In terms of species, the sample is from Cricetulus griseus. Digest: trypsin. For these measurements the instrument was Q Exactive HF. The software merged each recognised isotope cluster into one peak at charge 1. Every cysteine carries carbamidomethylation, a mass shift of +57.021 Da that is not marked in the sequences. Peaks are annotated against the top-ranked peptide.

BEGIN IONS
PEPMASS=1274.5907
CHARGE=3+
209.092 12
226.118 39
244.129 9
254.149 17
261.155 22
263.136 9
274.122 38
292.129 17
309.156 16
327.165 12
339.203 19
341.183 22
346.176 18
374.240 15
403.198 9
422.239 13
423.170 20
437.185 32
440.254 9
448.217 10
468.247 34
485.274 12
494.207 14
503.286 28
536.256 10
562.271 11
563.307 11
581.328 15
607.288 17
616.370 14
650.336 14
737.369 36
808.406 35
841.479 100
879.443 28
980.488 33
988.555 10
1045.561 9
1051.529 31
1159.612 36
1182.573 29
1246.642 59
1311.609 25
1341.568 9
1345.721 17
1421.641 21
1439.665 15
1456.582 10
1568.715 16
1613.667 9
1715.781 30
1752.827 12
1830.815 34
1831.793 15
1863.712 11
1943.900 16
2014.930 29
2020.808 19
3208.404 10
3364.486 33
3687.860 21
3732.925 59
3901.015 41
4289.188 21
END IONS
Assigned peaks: 841.479 -> y7, 1246.642 -> y12, 1159.612 -> y11, 468.247 -> internal-PQIE, 3364.486 -> y30, 1715.781 -> b32-H2O++, 503.286 -> y4, 341.183 -> b4-H2O, 261.155 -> y2, 339.203 -> internal-PQI, 254.149 -> b3-H2O, 1345.721 -> y13, 374.240 -> y3, 581.328 -> internal-PQIEI, 616.370 -> y5, 1752.827 -> y16, 485.274 -> y4-H2O, 3208.404 -> y28, 988.555 -> y8, 244.129 -> y2-NH3, 440.254 -> b5-H2O, 1045.561 -> y9
Proposed peptide: GTISVGVDATDLFDRYDEDYEDVSGGGFPQIEINK, probability 90%
Error: -2.3 ppm
Bonds covered: 13 of 34
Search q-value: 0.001
Stretches of unproven order: G1-V5, G6-V7, D8-D19, Y20-D22, P29-Q30, N34-K35